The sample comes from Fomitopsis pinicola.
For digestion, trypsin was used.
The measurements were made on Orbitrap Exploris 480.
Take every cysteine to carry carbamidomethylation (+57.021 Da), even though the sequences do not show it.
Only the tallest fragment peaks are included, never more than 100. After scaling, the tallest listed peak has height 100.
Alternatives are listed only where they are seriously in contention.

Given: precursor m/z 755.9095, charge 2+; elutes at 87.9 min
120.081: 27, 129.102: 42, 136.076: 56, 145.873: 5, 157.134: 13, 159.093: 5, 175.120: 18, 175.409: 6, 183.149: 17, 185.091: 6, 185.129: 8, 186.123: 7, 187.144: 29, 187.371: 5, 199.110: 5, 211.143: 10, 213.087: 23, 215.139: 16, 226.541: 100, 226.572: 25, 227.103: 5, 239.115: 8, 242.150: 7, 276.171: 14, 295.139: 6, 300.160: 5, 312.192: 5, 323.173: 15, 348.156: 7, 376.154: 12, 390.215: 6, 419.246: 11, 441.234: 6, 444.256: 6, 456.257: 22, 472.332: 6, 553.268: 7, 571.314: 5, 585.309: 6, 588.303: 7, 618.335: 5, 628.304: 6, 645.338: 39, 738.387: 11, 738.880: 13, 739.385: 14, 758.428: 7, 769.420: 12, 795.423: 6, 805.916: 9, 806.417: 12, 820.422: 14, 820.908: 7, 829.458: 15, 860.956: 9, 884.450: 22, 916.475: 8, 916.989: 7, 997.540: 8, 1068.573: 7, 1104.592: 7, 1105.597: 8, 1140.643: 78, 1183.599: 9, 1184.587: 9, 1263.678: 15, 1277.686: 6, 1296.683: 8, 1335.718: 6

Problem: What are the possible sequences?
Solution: TLLDAIDAIEPPSR
Certainty: confident

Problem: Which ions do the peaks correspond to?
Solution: y1 +R = 175.120 | y4 +PPS = 456.257 | y5 +E = 585.309 | y7 +AI = 769.420 | y8 +D = 884.450 | y9 +I = 997.540 | y10 +A = 1068.573 | y11 +D = 1183.599 | y12 +L = 1296.683 | b2 +TL = 215.139 | b8-H2O = 795.423 | a2 = 187.144

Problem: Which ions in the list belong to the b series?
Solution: b2.

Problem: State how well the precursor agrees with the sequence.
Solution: The calculated m/z equals 755.9092; accordingly, the error equals +0.4 ppm.